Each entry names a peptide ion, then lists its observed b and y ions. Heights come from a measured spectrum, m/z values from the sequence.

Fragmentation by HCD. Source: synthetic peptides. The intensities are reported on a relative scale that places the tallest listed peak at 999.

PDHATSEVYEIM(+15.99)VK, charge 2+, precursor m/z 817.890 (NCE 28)
(147.11 200) "y1"; (350.15 400) "b3"; (393.22 360) "y3"; (421.18 519) "b4"; (506.30 190) "y4"
(522.23 150) "b5"; (621.79 150) "b11 2+"; (711.85 999) "y12 2+"; (769.36 390) "y13 2+"; (798.41 370) "y6"
(837.37 140) "b8"; (897.48 210) "y7"; (1026.52 150) "y8"; (1113.55 220) "y9"; (1129.48 200) "b10"
(1214.60 809) "y10"; (1285.63 380) "y11"

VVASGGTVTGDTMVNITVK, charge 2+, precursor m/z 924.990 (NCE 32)
(147.11 150) "y1"; (199.14 450) "b2"; (246.18 60) "y2"; (270.18 150) "b3"; (347.23 210) "y3"
(357.21 60) "b4"; (460.31 100) "y4"; (572.30 60) "b7"; (574.36 240) "y5"; (673.42 120) "y6"
(804.46 120) "y7"; (905.51 170) "y8"; (1020.54 110) "y9"; (1045.52 60) "b12"; (1077.56 569) "y10"
(1178.61 999) "y11"; (1277.68 290) "y12"; (1378.72 70) "y13"; (1435.75 130) "y14"; (1492.77 150) "y15"
(1579.80 120) "y16"; (1650.84 110) "y17"

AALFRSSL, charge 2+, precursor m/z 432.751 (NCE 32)
(132.10 80) "y1"; (143.08 230) "b2"; (219.13 20) "y2"; (256.17 30) "b3"; (361.71 40) "y6 2+"
(462.27 150) "y4"; (559.34 20) "b5"; (609.34 999) "y5"; (722.42 789) "y6"; (733.40 30) "b7"
(793.46 200) "y7"

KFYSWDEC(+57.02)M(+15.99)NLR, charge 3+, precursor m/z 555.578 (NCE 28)
(175.12 410) "y1"; (275.14 70) "y4 2+"; (276.17 150) "b2"; (288.20 260) "y2"; (355.16 599) "y5 2+"
(356.68 130) "b5 2+"; (402.25 729) "y3"; (414.19 50) "b6 2+"; (419.68 80) "y6 2+"; (439.23 420) "b3"
(477.19 100) "y7 2+"; (478.71 60) "b7 2+"; (526.27 390) "b4"; (549.28 999) "y4"; (558.73 20) "b8 2+"
(570.23 70) "y8 2+"; (613.75 50) "y9 2+"; (709.31 919) "y5"; (712.35 350) "b5"; (745.81 20) "b11 2+"
(768.82 20) "y11 2+"; (827.37 659) "b6"; (838.35 370) "y6"; (953.38 270) "y7"; (956.41 280) "b7"
(1116.45 40) "b8"; (1226.49 10) "y9"

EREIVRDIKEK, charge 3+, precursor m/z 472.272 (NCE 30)
(147.11 400) "y1"; (259.17 10) "y4 2+"; (276.16 110) "y2"; (286.15 30) "b2"; (392.23 50) "b6 2+"
(394.73 10) "y6 2+"; (404.25 20) "y3"; (415.19 40) "b3"; (444.27 20) "y7 2+"; (449.74 460) "b7 2+"
(500.81 50) "y8 2+"; (506.28 100) "b8 2+"; (517.33 90) "y4"; (528.28 40) "b4"; (565.33 60) "y9 2+"
(570.33 829) "b9 2+"; (627.35 30) "b5"; (632.36 40) "y5"; (634.85 999) "b10 2+"

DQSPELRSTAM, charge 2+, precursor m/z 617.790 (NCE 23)
(150.06 160) "y1"; (221.10 190) "y2"; (244.09 999) "b2"; (322.14 20) "y3"; (331.12 549) "b3"
(409.18 30) "y4"; (452.73 380) "y8 2+"; (496.25 310) "y9 2+"; (507.75 50) "b9 2+"; (543.26 190) "b10 2+"
(557.22 20) "b5"; (560.28 20) "y10 2+"; (565.28 120) "y5"; (670.30 30) "b6"; (678.36 70) "y6"
(807.40 30) "y7"; (826.41 30) "b7"; (904.46 789) "y8"; (913.44 20) "b8"; (991.49 519) "y9"
(1014.49 100) "b9"; (1085.52 70) "b10"

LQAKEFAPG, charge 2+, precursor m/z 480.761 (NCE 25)
(173.09 999) "y2"; (242.15 160) "b2"; (244.13 40) "y3"; (313.19 30) "b3"; (394.72 20) "b7 2+"
(424.22 20) "y8 2+"; (443.25 30) "b8 2+"; (570.32 20) "b5"; (648.34 20) "y6"; (717.39 30) "b6"
(719.37 210) "y7"; (788.43 480) "b7"; (847.43 20) "y8"

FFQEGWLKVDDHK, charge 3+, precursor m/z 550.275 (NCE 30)
(147.11 371) "y1"; (284.17 814) "y2"; (295.14 414) "b2"; (371.20 57) "y6 2+"; (399.20 157) "y3"
(423.20 100) "b3"; (427.74 57) "y7 2+"; (514.23 128) "y4"; (549.29 328) "y9 2+"; (613.29 228) "y5"
(613.81 442) "y10 2+"; (677.84 999) "y11 2+"; (741.39 257) "y6"; (751.38 885) "y12 2+"; (854.47 214) "y7"
(1097.57 114) "y9"; (1226.62 57) "y10"

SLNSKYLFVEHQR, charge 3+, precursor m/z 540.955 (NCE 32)
(175.12 220) "y1"; (201.12 370) "b2"; (220.62 160) "y3 2+"; (285.14 70) "y4 2+"; (303.18 220) "y2"
(315.17 70) "b3"; (334.68 140) "y5 2+"; (402.20 40) "b4"; (408.21 170) "y6 2+"; (440.24 629) "y3"
(464.75 80) "y7 2+"; (530.29 70) "b5"; (546.29 180) "y8 2+"; (569.28 999) "y4"; (610.33 290) "y9 2+"
(653.85 330) "y10 2+"; (668.35 759) "y5"; (693.36 240) "b6"; (710.87 949) "y11 2+"; (767.41 20) "y12 2+"
(806.44 260) "b7"; (815.42 659) "y6"; (928.50 410) "y7"; (953.51 210) "b8"; (1052.58 20) "b9"
(1091.56 410) "y8"; (1219.66 20) "y9"

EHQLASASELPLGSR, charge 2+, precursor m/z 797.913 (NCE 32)
(175.12 100) "y1"; (267.11 809) "b2"; (319.17 40) "y3"; (395.17 679) "b3"; (508.25 160) "b4"
(529.31 320) "y5"; (579.29 120) "b5"; (642.39 210) "y6"; (666.32 50) "b6"; (733.39 140) "y14 2+"
(771.44 110) "y7"; (858.47 330) "y8"; (929.51 330) "y9"; (953.43 30) "b9"; (1016.54 829) "y10"
(1066.52 40) "b10"; (1087.57 999) "y11"; (1200.66 789) "y12"; (1328.72 619) "y13"

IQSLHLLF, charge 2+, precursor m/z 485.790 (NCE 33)
(166.09 999) "y1"; (242.15 450) "b2"; (279.17 260) "y2"; (290.17 340) "b5 2+"; (529.31 290) "y4"
(579.32 759) "b5"; (692.41 659) "b6"; (729.43 320) "y6"; (857.49 210) "y7"